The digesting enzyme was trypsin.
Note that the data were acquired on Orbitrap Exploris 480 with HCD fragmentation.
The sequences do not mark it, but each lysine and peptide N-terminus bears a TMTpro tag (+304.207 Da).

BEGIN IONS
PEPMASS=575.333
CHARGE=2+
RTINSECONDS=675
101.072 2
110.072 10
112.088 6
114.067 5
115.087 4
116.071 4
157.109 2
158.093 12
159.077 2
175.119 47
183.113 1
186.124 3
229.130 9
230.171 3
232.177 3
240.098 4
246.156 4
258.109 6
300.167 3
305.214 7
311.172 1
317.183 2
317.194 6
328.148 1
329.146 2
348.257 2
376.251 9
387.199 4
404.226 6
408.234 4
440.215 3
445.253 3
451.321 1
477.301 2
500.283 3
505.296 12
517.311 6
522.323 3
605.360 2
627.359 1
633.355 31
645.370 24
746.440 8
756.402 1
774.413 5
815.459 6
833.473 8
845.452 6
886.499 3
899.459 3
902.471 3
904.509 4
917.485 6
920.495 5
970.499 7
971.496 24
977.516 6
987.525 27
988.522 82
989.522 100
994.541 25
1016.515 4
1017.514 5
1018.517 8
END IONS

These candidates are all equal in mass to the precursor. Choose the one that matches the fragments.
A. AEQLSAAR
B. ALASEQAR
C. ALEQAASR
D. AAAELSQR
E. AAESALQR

A (AEQLSAAR). Matched fragment ions of the b and y series: 13 for A, 5 for B, 5 for C, 3 for D and 3 for E.

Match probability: 99%
Labelled peaks:
* 101.07 = immonium Q
* 112.09 = immonium R-NH3
* 157.11 = y(1)-H2O
* 158.09 = y(1)-NH3
* 175.12 = y(1)
* 229.13 = y(2)-NH3
* 246.16 = y(2)
* 300.17 = y(3)-NH3
* 305.21 = intact tag
* 317.19 = y(3)
* 348.26 = a(1)
* 376.25 = b(1)
* 387.20 = y(4)-NH3
* 404.23 = y(4)
* 477.30 = a(2)
* 500.28 = y(5)-NH3
* 505.30 = b(2)
* 517.31 = y(5)
* 605.36 = a(3)
* 627.36 = y(6)-H2O
* 633.36 = b(3)
* 645.37 = y(6)
* 746.44 = b(4)
* 756.40 = y(7)-H2O
* 774.41 = y(7)
* 815.46 = b(5)-H2O
* 833.47 = b(5)
* 886.50 = b(6)-H2O
* 904.51 = b(6)